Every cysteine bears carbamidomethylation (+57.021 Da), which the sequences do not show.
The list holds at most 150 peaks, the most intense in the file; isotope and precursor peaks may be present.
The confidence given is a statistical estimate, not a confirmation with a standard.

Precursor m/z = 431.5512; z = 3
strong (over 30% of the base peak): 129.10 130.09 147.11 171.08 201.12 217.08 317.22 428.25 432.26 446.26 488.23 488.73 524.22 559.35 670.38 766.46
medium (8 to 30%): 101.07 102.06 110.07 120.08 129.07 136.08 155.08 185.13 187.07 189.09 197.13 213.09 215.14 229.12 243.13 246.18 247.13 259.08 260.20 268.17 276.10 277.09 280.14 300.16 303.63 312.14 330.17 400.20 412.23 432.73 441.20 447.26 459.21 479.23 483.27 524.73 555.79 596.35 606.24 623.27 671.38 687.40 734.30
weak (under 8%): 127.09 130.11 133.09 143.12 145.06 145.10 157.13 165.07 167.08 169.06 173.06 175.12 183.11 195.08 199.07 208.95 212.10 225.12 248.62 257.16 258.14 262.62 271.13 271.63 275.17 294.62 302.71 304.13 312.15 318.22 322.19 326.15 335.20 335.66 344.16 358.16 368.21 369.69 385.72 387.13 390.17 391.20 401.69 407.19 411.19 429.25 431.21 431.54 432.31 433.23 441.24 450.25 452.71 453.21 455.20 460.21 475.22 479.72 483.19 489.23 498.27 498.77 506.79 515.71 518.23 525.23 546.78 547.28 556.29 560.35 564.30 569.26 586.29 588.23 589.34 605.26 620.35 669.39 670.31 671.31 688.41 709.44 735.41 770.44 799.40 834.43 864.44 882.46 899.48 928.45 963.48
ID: TDLEM[Oxidation]QIEGLK
Match probability: 99%
Molecular formula: C54H93N13O21S
Precursor mass error: -0.9 ppm
Matched intensity: 52%
Neutral mass: 1291.632 Da
Labelled peaks: 101.07 imm Q | 102.06 imm E | 129.10 y(1)-H2O | 130.09 y(1)-NH3 | 130.11 y(1)-H2O M+1 | 147.11 y(1) | 169.06 internal-EG-H2O | 187.07 internal-EG | 189.09 a(2) | 199.07 b(2)-H2O | 201.12 internal-DL-CO | 215.14 internal-LE-CO | 217.08 b(2) | 225.12 internal-LE-H2O | 229.12 internal-DL | 243.13 internal-LE | 259.08 internal-EM[Oxidation]-H2O | 260.20 y(2) | 276.10 internal-M[Oxidation]Q | 277.09 internal-EM[Oxidation] | 300.16 internal-IEG | 312.15 b(3)-H2O | 317.22 y(3) | 318.22 y(3) M+1 | 330.17 b(3) | 335.20 y(6)-H2O 2+ | 358.16 internal-DLE | 390.17 internal-LEM[Oxidation] | 428.25 y(4)-H2O | 429.25 y(4)-H2O M+1 | 431.21 a(4) | 441.20 b(4)-H2O | 446.26 y(4) | 447.26 y(4) M+1 | 459.21 b(4) | 460.21 b(4) M+1 | 518.23 internal-LEM[Oxidation]Q | 559.35 y(5) | 560.35 y(5) M+1 | 588.23 b(5)-H2O | 606.24 b(5) | 669.39 y(6)-H2O | 670.38 y(6)-NH3 | 671.38 y(6)-NH3 M+1 | 687.40 y(6) | 688.41 y(6) M+1 | 734.30 b(6) | 770.44 y(7)-CH4SO | 834.43 y(7) | 899.48 y(8)-CH4SO | 963.48 y(8)

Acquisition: The sample is from Homo sapiens. Recorded for this sample: material: saliva; clinical group: healthy; fraction: 2. The proteins were cleaved with trypsin. Dissociation method: HCD.